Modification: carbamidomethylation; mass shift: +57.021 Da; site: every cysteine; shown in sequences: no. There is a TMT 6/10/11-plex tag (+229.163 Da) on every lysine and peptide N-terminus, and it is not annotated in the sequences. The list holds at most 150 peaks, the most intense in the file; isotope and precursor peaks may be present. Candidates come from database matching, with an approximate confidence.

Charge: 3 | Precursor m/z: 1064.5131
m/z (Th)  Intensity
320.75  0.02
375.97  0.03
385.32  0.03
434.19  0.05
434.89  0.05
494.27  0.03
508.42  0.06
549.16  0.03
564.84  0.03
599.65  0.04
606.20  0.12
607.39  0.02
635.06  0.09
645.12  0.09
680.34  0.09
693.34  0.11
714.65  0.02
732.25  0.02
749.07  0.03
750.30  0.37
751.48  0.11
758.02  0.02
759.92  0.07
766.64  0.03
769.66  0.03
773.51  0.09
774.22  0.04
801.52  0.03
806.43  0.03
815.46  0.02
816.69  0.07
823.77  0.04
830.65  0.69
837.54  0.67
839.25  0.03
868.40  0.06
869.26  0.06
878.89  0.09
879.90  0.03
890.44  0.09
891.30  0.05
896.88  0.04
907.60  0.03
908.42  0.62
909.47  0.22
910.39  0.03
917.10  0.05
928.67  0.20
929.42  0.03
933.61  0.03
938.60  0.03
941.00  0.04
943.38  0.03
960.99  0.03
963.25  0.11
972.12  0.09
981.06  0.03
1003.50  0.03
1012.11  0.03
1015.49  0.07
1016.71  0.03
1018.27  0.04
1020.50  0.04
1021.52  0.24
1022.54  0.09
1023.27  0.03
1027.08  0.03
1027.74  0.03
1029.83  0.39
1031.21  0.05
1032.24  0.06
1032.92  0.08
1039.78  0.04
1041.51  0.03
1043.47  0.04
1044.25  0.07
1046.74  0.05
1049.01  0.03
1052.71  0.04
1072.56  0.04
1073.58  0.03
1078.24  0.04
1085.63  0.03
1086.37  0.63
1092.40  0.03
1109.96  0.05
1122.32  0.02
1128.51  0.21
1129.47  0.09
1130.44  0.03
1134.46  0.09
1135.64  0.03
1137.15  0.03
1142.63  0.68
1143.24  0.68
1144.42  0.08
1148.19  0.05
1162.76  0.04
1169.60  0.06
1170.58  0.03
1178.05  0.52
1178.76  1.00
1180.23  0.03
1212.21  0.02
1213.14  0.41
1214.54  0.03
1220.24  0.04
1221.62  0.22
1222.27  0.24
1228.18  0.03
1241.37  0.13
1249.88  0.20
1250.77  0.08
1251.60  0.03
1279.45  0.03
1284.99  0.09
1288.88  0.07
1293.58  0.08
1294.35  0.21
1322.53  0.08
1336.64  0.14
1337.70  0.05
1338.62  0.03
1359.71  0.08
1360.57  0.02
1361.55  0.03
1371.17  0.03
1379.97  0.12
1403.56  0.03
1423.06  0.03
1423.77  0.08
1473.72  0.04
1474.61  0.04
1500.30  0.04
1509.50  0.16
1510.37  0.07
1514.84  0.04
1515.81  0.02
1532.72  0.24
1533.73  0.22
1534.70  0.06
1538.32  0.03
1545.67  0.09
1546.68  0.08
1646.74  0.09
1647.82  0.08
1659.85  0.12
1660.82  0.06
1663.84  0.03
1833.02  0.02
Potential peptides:
- GHESEVFICAWNPVSDLLASGSGDSTAR | 99%
Chemical formula: C134[13C]4H212N37[15N]O47S
Precursor error: -0.6 ppm
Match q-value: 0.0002
Fragment matches: y4 434.19; y6 606.20; y7 693.34; y8 750.30; y9 837.54; y10 908.42; y11 1021.52; y12 1134.46; y14 1336.64; y16 1532.72; y17 1646.74; y18^2+ 917.10; y20^2+ 1032.92; y22^2+ 1162.76; y23^2+ 1212.21; b6 868.40; b7 1015.49; b8 1128.51; b9^2+ 645.12; b10 1359.71; b10^2+ 680.34; b11 1545.67; b11^2+ 773.51; b12 1659.85; b12^2+ 830.65; b13^2+ 878.89; b14^2+ 928.67; b15^2+ 972.12; b16^2+ 1029.83; b17^2+ 1086.37; b18^2+ 1142.63; b19^2+ 1178.05; b20^2+ 1221.62; b24^2+ 1379.97; b26^2+ 1473.72; b27^2+ 1509.50; y10-H2O 890.44; y11-H2O 1003.50; b21-H2O^2+ 1241.37; b15-H2O^2+ or y27-H2O^3+ 963.25; y6 13C 607.39; y8 13C 751.48; y10-H2O 13C 891.30; y10 13C 909.47; y11 13C 1022.54; b8 13C 1129.47; y12 13C 1135.64; y14 13C 1337.70; b10 13C 1360.57; y16 13C 1533.73; b11 13C 1546.68; y17 13C 1647.82; b12 13C 1660.82

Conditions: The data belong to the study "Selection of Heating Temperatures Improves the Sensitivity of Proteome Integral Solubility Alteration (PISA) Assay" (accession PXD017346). The sample was taken from Homo sapiens. Sample conditions: material: cell line lysate. Proteolysis: trypsin. Fragmentation by CID; spectra measured on Orbitrap Fusion. Fragment tolerance: 0.5 m/z.